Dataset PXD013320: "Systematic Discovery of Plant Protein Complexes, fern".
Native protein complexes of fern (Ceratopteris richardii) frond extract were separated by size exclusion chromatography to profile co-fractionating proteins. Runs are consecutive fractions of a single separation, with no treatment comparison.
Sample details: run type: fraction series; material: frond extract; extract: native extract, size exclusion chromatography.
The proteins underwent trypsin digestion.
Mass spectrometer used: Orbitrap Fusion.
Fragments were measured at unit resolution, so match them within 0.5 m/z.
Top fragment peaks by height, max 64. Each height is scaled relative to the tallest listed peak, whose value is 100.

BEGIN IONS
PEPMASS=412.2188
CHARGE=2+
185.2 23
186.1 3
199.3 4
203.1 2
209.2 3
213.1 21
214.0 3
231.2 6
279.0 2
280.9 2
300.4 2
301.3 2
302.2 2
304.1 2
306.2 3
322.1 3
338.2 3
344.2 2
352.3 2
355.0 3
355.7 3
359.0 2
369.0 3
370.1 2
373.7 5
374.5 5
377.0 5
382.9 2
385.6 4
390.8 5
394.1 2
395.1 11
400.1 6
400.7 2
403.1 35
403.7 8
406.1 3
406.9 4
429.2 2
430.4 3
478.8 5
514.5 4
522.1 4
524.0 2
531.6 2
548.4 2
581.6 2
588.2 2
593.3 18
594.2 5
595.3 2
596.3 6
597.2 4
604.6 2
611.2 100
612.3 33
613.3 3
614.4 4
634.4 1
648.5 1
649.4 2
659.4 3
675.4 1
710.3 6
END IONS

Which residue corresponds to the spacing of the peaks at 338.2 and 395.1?
Peak-to-peak difference 56.9; matches glycine (G), residue mass 57.0.

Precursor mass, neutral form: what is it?
Multiplying (m/z − 1.00728) by 2 gives a neutral mass of 822.423 Da.

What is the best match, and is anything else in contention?
LVSEGYR
Estimated confidence: 99%

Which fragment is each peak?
{"185.2": "a2", "213.1": "b2", "338.2": "y2", "395.1": "y3", "403.1": "parent-H2O²⁺", "429.2": "b4", "593.3": "y5-H2O", "611.2": "y5", "612.3": "y5 13C", "649.4": "b6", "710.3": "y6"}